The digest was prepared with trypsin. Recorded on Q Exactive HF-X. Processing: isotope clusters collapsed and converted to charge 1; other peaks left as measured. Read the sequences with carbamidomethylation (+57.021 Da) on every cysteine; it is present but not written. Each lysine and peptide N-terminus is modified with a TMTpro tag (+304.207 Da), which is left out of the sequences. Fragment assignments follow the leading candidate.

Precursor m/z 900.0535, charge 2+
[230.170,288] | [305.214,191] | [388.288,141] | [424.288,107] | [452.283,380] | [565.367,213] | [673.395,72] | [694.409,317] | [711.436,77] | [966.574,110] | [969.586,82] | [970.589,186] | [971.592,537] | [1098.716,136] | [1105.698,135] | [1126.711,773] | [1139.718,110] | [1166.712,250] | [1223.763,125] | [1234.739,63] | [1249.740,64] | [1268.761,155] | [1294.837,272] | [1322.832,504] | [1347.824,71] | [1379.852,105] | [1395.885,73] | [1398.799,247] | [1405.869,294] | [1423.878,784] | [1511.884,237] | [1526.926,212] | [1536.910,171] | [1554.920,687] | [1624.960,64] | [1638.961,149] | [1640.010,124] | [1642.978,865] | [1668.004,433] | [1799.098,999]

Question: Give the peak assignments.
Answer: y6 673.395, y7 +K 1105.698, y8 +E 1234.739, y9 +L 1347.824, b1 +F 452.283, b2 +L 565.367, b3 +E 694.409, b4 +K 1126.711, b5 +P 1223.763, b6 +V 1322.832, b7 +T 1423.878, b8 +M 1554.920, b9 +L 1668.004, b7-H2O 1405.869, b8-H2O 1536.910, a1 424.288, a4 1098.716, a6 1294.837, a7 1395.885, a8 1526.926, a9 1640.010, precursor 1799.098, tag ion 305.214

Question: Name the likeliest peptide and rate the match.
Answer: FLEKPVTMLL
Confidence: almost certain
Lower-ranked matches: -